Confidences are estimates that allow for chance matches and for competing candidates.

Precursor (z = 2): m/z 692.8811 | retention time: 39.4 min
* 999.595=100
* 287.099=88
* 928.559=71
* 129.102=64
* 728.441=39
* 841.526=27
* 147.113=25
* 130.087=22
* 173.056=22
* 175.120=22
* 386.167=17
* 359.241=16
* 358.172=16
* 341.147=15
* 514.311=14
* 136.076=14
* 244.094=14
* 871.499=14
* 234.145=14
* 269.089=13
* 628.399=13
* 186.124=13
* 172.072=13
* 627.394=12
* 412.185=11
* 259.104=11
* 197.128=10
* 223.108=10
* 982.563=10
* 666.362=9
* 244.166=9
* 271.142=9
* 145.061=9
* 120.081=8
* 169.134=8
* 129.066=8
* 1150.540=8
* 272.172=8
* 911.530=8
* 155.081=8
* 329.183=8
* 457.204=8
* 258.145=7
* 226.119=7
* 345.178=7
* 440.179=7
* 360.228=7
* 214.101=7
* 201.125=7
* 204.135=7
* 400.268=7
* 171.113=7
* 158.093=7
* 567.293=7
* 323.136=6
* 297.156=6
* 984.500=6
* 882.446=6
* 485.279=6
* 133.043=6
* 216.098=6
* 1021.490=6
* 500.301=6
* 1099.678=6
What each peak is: 147.113: y1 +K, 244.166: y2 +P, 400.268: y3 +R, 514.311: y4 +N, 627.394: y5 +L, 728.441: y6 +T, 841.526: y7 +I, 928.559: y8 +S, 999.595: y9 +A, 500.301: y9 2+, 173.056: b2 +DG, 287.099: b3 +N, 386.167: b4 +V, 457.204: b5 +A, 129.102: y1-H2O, 130.087: y1-NH3, 911.530: y8-NH3, 982.563: y9-NH3, 269.089: b3-H2O, 440.179: b5-NH3, 145.061: a2, 259.104: a3, 358.172: a4, 171.113: int VA, 172.072: int GN, 201.125: int SI, 258.145: int VAS, 271.142: int GNV, 329.183: int TLN
Interpretation: DGNVASITLNRPK
ID confidence: 0.99
Share of listed intensity explained: 67%
Order not shown by the fragments: D1-G2

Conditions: Experimental condition: organism: Clostridium kluyveri-dominated enrichment culture; material: cell pellet; medium: mineral medium. Proteolysis: trypsin. These are HCD spectra acquired on Q Exactive.